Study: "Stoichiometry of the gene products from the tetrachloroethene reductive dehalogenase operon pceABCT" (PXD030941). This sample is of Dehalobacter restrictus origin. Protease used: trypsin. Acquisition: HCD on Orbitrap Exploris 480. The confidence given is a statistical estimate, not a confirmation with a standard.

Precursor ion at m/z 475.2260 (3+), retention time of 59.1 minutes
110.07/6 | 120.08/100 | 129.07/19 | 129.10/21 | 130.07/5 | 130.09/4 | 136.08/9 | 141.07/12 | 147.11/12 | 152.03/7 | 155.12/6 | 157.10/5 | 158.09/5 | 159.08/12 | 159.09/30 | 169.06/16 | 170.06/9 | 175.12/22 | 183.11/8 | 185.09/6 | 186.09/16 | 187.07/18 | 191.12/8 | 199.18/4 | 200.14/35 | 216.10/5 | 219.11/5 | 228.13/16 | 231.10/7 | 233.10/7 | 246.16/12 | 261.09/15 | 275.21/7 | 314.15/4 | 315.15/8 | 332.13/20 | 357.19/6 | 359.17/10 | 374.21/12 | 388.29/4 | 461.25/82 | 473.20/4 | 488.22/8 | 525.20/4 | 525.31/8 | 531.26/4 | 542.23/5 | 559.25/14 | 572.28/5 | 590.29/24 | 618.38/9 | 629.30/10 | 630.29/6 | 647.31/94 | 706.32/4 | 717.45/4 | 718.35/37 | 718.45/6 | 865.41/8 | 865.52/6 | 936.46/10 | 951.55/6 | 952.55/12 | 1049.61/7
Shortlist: {"NLMEAFAGESQAR": "99%"}
PTMs: none | Calculated mass: 1422.6562 Da | Neutral mass: 1422.656 Da | Order not fixed by the main ion series: N1-L2
Annotation:
* 120.08 = imm(F)
* 129.07 = internal AG
* 158.09 = y1-NH3
* 159.08 = internal GE-CO
* 169.06 = internal GE-H2O
* 175.12 = y1
* 187.07 = internal GE
* 191.12 = internal AF-CO
* 200.14 = a2
* 216.10 = internal SQ
* 219.11 = internal AF
* 228.13 = b2
* 233.10 = internal ME-CO
* 246.16 = y2
* 261.09 = internal ME
* 315.15 = y6-H2O²⁺
* 332.13 = internal MEA
* 357.19 = y3-NH3
* 359.17 = b3
* 374.21 = y3
* 461.25 = y4
* 488.22 = b4
* 531.26 = a5
* 542.23 = b5-NH3
* 559.25 = b5
* 572.28 = y5-H2O
* 590.29 = y5
* 629.30 = y6-H2O
* 630.29 = y6-NH3
* 647.31 = y6
* 706.32 = b6
* 718.35 = y7
* 865.41 = y8
* 936.46 = y9
Likely interfering peptide: GQWPSFVTEIKK, 3+, precursor 473.93. Ions: y1 147.11, b2 186.09, y2 275.21, y3 388.29, y5 618.38, y6 717.45, y8 951.55